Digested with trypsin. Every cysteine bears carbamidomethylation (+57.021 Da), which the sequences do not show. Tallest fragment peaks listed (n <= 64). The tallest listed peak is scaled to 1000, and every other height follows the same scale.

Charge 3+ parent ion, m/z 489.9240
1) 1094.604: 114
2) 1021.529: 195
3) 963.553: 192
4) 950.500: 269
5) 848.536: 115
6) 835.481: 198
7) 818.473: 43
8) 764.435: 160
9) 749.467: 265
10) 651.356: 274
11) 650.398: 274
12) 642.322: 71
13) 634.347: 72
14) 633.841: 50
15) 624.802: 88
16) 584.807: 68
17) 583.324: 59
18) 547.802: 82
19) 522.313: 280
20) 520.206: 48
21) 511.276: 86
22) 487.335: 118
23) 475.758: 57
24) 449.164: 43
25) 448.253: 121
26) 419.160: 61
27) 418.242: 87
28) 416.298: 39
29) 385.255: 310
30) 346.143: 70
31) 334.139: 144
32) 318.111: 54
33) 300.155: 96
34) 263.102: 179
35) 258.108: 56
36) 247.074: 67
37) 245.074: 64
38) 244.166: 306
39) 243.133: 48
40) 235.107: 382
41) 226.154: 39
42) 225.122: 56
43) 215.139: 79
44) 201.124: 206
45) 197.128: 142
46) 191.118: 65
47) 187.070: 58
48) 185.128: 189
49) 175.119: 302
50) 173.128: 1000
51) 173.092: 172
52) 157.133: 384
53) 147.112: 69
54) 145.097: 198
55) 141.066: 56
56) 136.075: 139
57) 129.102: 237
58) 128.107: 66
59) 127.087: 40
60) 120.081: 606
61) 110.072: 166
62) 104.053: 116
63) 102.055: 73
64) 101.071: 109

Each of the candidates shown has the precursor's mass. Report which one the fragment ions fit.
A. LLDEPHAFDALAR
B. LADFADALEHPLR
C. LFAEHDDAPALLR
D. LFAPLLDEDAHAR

Answer B: LADFADALEHPLR.

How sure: confident, 99%
Explained peaks: y1+ 175.119, y3+ 385.255, y4+ 522.313, y5+ 651.356, y6+ 764.435, y7+ 835.481, y7++ 418.242, y8+ 950.500, y8++ 475.758, y9++ 511.276, y10++ 584.807, y11++ 642.322, b2+ 185.128, b3+ 300.155, a2+ 157.133, internal-ADA 258.108, internal-ADF 334.139, internal-DFAD 449.164, immonium E 102.055, immonium H 110.072, immonium F 120.081
Apparently also in the isolation window: TVTAMDVVYALKR [z=3] - b2+ 201.124, y3+ 416.298, y4+ 487.335, y5+ 650.398, y6+ 749.467, y7+ 848.536, y9+ 1094.604